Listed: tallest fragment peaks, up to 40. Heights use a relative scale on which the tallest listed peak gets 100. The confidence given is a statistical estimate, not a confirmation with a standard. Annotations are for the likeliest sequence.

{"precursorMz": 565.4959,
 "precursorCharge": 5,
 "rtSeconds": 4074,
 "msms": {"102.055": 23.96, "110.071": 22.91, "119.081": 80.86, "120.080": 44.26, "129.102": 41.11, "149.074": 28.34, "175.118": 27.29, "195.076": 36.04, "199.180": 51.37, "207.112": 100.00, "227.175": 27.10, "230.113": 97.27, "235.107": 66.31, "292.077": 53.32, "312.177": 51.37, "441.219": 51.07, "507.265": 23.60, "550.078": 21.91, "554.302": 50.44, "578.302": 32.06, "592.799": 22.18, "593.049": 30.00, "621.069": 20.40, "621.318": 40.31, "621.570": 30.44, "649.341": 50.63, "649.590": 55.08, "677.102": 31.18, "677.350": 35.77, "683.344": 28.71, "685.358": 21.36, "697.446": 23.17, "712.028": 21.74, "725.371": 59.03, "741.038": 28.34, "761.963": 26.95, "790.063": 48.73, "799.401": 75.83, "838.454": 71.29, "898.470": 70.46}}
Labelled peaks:
175.118: y1
312.177: y2
441.219: y3
554.302: y4
683.344: y5
712.028: y17(3+)
741.038: y18(3+)
790.063: y19(3+)
230.113: b2
102.055: immonium E
110.071: immonium H
120.080: immonium F
Proposed sequence: TQLLFSHEEELSKLKEDLEIEHR, 90%
Mods: none | Elemental formula: C124H199N33O42 | Precursor error: -0.7 ppm | Share of listed intensity explained: 29% | Cleavages seen: 9 of 22 | Protein: A-kinase anchor protein 9 (AKAP9, Q99996) | Location: 627-649 | Taxon: Homo sapiens

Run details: The origin of the sample is Homo sapiens. Experimental condition: extract: whole proteome; method: triplex SILAC (light/medium/heavy), basic reversed-phase fractionation, Q Exactive; silac mix: light lenalidomide 1 uM, medium lenalidomide 10 uM, heavy DMSO; fraction: 06. enzyme=trypsin. MS/MS fragmentation: HCD.